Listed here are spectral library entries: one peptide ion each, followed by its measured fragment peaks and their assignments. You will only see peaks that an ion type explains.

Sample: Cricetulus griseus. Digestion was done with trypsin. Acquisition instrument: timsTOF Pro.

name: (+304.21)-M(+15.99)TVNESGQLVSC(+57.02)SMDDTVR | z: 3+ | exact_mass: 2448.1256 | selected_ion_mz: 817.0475
M/Z,I(rel),annotation
175.119,301,y1
257.156,849,y2-NH3
375.236,85,y3
452.251,113,b1
490.266,161,y4
553.302,180,b2
652.369,349,b3
766.408,215,b4
823.364,141,y7
895.449,660,b5
982.486,122,b6
983.388,238,y8
1011.510,55,a7
1039.504,81,b7
1070.426,999,y9
1103.569,76,b8-CH4SO
1149.560,73,b8-H2O
1167.569,175,b8
1169.490,262,y10
1280.637,405,b9
1282.585,96,y11
P(correct): 0.99

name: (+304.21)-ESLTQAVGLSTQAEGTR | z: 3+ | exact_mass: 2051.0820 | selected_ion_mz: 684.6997
M/Z,I(rel),annotation
175.120,128,y1
230.115,102,TQ internal
315.181,281,y3-H2O
333.189,126,y3
434.257,148,b1
503.273,95,b2-H2O
521.290,646,b2
533.268,86,y5
606.378,162,a3
634.373,999,b3
644.292,62,y6-NH3
707.424,103,a4
717.409,533,b4-H2O
735.416,418,b4
762.369,111,y7
845.465,198,b5-H2O
849.406,842,y8
863.477,289,b5
906.521,64,a6
934.519,183,b6
962.488,253,y9
1001.507,93,y10-H2O
1019.510,930,y10
1118.592,143,y11
1189.615,117,y12
P(correct): 0.99